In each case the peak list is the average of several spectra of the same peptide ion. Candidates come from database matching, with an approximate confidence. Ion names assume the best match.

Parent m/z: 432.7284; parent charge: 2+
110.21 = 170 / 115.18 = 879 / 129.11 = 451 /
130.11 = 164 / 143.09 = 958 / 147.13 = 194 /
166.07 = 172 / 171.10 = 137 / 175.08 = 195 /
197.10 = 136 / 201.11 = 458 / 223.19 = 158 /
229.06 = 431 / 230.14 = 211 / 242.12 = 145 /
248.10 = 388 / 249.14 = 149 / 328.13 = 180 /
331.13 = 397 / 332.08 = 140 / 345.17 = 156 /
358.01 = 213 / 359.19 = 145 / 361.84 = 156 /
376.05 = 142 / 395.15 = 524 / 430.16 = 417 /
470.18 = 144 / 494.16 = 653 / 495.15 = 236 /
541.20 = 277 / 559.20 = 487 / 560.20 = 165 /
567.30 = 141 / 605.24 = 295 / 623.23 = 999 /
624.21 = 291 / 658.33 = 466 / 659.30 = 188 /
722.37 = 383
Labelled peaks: a2 = 115.18, y1-H2O = 129.11, b2 = 143.09, y1 = 147.13, b3 = 242.12, y2 = 248.10, y6(2+) = 361.84, y3 = 395.15, b5 = 470.18, y4 = 494.16, y4 13C = 495.15, y5-H2O = 605.24, y5 = 623.23, y5 13C = 624.21, y6 = 722.37
ID: AAVEVM(+15.99)TK
Estimated confidence: 99%
Runners-up: -
Elemental formula: C36H65N9O13S; Monoisotopic mass: 863.4423 Da

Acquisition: The specimen is from Zea mays. Ion dissociation was performed by HCD. Fragment m/z values are accurate only to about 0.5.